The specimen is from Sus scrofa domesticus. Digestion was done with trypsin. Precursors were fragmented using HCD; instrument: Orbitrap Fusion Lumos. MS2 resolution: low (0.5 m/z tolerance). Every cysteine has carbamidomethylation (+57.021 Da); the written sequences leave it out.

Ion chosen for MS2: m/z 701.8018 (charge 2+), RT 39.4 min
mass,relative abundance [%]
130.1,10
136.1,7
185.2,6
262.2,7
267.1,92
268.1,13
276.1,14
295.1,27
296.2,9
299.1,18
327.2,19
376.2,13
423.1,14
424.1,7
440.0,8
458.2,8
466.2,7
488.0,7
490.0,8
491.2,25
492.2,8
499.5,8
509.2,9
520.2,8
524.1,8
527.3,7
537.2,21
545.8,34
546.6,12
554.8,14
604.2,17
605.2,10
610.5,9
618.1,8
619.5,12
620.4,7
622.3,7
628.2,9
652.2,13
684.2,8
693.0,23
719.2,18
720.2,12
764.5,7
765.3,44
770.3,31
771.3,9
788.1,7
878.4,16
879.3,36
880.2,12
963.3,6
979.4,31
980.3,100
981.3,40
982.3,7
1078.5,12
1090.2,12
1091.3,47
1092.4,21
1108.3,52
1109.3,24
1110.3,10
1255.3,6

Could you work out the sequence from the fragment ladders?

The precursor ion (m/z 701.8018, charge 2+) has a neutral mass of 1401.589 Da.

y series | from C-terminus | start H2O + H+ (19.018):
y2 262.2: +243.2 = possibly D + K/Q, or E + N, or G + W, or R + S (order not shown)
y3 376.2: +114.0 = N
y4 491.2: +115.0 = D
y5 604.2: +113.0 = L/I
y6 719.2: +115.0 = D
y7 879.3: +160.1 = C(+57.02)
y8 980.3: +101.0 = T
y9 1108.3: +128.0 = K/Q
y10 1255.3: +147.0 = F
Remaining mass between the last y ion and MH+: 147.3 = F

b series, N-terminal end first, starting from the mass of a proton (1.007):
b2 295.1: +294.1 = possibly F + F, or F + M(+15.99), or M + Y, or M(+15.99) + M(+15.99) (order not shown)
b3 423.1: +128.0 = K/Q
b4 524.1: +101.0 = T
b5 684.2: +160.1 = C(+57.02)

Together the steps give FF(K/Q)TCDLDN[243.2 Da], with each open stretch written as its mass. L stands for leucine or isoleucine, which have the same mass.

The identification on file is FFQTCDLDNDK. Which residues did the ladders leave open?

243.2 Da is DK, whose residues add up to 243.122.
The whole peptide comes to 1401.587 Da, against 1401.589 measured.

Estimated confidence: firm, 99%
Matched peaks: 262.2 -> y2+; 376.2 -> y3+; 491.2 -> y4+; 604.2 -> y5+; 719.2 -> y6+; 879.3 -> y7+; 440.0 -> y7++; 980.3 -> y8+; 1108.3 -> y9+; 554.8 -> y9++; 1255.3 -> y10+; 628.2 -> y10++; 295.1 -> b2+; 423.1 -> b3+; 524.1 -> b4+; 684.2 -> b5+; 130.1 -> y1-NH3+; 963.3 -> y8-NH3+; 545.8 -> y9-H2O++; 267.1 -> a2+; 693.0 -> prec-H2O++; 492.2 -> y4+ 13C; 880.2 -> y7+ 13C; 981.3 -> y8+ 13C; 1109.3 -> y9+ 13C